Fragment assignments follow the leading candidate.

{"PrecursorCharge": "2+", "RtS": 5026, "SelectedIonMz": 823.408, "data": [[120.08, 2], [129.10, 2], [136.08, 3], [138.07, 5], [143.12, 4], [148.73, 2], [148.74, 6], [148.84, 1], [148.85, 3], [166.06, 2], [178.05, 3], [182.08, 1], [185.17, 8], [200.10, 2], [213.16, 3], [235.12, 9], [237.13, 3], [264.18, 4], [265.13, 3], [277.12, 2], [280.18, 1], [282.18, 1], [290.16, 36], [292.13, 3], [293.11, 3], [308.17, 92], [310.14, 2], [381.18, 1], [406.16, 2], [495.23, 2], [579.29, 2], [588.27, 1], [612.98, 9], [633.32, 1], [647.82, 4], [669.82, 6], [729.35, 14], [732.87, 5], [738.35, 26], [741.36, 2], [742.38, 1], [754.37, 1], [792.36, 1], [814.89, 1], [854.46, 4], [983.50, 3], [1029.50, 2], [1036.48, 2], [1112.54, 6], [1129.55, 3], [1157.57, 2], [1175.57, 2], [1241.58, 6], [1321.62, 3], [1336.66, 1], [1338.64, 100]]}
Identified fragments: 182.08: y1 | 310.14: y2 | 381.18: y3 | 741.36: y6 | 854.46: y7 | 983.50: y8 | 1112.54: y9 | 1241.58: y10 | 1338.64: y11 | 669.82: y11^2 | 738.35: y12^2 | 308.17: b3 | 792.36: b7 | 633.32: b11^2 | 1336.66: b12 | 732.87: b13^2 | 292.13: y2-H2O | 293.11: y2-NH3 | 1321.62: y11-NH3 | 729.35: y12-H2O^2 | 290.16: b3-H2O | 143.12: a2 | 280.18: a3 | 814.89: p-NH3^2 | 200.10: int(AQ) | 235.12: int(HP) | 237.13: int(VH) | 754.37: int(PEEELR) | 120.08: imm F | 136.08: imm Y
Peptide call: AVHPEEELRGFAQY (prob. 0.99)
PTMs: none | Calculated mass: 1644.7896 Da | Cleavages seen: 10 of 13 | Protein's organism: Nematostella vectensis | Precursor neutral mass: 1644.801 Da | Specificity: one end was not made by the enzyme | Order not fixed by the main ion series: A1-V2, R9-F11

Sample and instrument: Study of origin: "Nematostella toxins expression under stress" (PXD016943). The sample comes from Nematostella vectensis. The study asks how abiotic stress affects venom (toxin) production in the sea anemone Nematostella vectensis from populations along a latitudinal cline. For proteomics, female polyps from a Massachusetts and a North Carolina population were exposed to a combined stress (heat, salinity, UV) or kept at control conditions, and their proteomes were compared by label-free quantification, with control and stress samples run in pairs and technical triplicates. The sample: material: whole polyps (3 females pooled); strain: North Carolina population; treatment: control (20 °C, normal conditions). Enzyme: trypsin. Mass spectrometer: Q Exactive. Fragmentation method: HCD.